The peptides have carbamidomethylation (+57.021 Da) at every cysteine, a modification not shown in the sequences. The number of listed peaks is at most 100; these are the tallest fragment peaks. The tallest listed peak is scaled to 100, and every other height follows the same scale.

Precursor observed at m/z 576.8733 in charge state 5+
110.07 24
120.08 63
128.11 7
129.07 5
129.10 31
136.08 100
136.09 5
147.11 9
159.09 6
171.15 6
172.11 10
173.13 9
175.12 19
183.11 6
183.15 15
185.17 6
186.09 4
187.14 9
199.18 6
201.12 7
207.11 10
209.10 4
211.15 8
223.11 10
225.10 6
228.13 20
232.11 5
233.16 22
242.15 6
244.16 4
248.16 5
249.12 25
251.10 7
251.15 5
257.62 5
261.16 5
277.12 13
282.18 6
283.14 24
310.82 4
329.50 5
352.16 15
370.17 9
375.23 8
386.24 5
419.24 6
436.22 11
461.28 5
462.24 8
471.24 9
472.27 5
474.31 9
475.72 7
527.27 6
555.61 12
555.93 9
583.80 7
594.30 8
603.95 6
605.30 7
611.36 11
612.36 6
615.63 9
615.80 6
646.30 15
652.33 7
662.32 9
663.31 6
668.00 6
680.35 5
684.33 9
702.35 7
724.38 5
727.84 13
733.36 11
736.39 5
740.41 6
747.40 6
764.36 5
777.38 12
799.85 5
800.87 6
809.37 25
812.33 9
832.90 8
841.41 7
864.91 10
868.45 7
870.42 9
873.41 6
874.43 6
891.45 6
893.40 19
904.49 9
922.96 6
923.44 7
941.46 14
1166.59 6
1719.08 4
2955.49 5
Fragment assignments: y_1 at 175.12; y_3 at 375.23; y_4 at 474.31; y_5 at 611.36; y_6 at 740.41; y_7 at 868.45; y_10++ at 615.80; y_11++ at 684.33; y_12++ at 727.84; y_13++ at 809.37; y_14++ at 873.41; y_15+++ at 615.63; b_2 at 277.12; y_10-CH4SO at 1166.59; y_10-CH4SO++ at 583.80; y_11-CH4SO++ at 652.33; y_13-CH4SO++ at 777.38; y_13-NH3++ at 800.87; y_14-CH4SO++ at 841.41; y_14-NH3++ at 864.91; a_2 at 249.12; int(AGV) at 228.13; int(PGQ) at 283.14; int(PGQS) at 370.17; immonium H at 110.07; immonium F at 120.08; immonium Y at 136.08
Proposed peptide: FEPGQSYAGVVQYSHSQM[Oxidation]QEHVSLR
Posterior probability: 99%
Modified residues: oxidation on M18 | Mass error: +0.1 ppm | Matched intensity: 45% | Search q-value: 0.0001 | Protein's organism: Homo sapiens | Precursor neutral mass: 2879.330 Da | Order not shown by the fragments: F1-E2, P3-V10, S16-M18, S23-L24

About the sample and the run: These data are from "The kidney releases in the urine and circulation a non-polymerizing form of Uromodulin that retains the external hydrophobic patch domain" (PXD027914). Sample from Homo sapiens. Conditions of this sample: material: urine; method: Orbitrap Exploris 480, FAIMS 3 compensation voltages, 180 min gradient. For digestion, trypsin was used. Fragment ions were generated by HCD.